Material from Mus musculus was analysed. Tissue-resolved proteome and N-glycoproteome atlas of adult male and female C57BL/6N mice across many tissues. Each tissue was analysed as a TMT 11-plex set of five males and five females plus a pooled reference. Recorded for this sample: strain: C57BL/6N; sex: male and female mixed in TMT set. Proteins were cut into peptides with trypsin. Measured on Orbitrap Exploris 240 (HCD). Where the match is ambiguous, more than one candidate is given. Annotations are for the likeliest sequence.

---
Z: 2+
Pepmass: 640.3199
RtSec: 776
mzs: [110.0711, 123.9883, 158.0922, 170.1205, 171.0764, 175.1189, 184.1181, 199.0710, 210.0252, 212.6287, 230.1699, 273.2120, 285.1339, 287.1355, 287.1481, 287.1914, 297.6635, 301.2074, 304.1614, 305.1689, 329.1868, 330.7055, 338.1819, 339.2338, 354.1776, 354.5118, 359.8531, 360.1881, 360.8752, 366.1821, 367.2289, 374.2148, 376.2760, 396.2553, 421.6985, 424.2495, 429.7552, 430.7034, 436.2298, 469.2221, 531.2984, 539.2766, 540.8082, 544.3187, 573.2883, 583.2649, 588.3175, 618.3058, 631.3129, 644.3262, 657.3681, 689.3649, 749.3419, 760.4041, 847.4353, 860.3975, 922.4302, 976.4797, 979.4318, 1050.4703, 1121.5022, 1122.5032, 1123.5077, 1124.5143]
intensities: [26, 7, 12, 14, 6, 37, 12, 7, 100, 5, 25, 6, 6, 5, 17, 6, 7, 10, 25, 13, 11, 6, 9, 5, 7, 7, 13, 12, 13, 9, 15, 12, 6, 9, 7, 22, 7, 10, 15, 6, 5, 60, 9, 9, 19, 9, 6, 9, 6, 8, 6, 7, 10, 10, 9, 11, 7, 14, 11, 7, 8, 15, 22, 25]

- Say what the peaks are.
  y1 (175.12), y2 (304.16), y7 (749.34), y9 (979.43), b1 (301.21), b3 (531.30), b4 (588.32), b5 (689.36), b6 (760.40), b7 (847.44), b8 (976.48), y1-NH3 (158.09), y2-NH3 (287.14), a1 (273.21), prec-H2O++ (631.31), cleaved tag (230.17)

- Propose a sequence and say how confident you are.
  (tmt)-ATEGTASEER
Est. probability: 99%

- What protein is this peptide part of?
  CapZ-interacting protein (Rcsd1, Q3UZA1), residues 313 to 322.

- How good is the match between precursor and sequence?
  Theoretical m/z 640.3200; mass error -0.2 ppm.

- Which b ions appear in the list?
  b1, b3, b4, b5, b6, b7 and b8.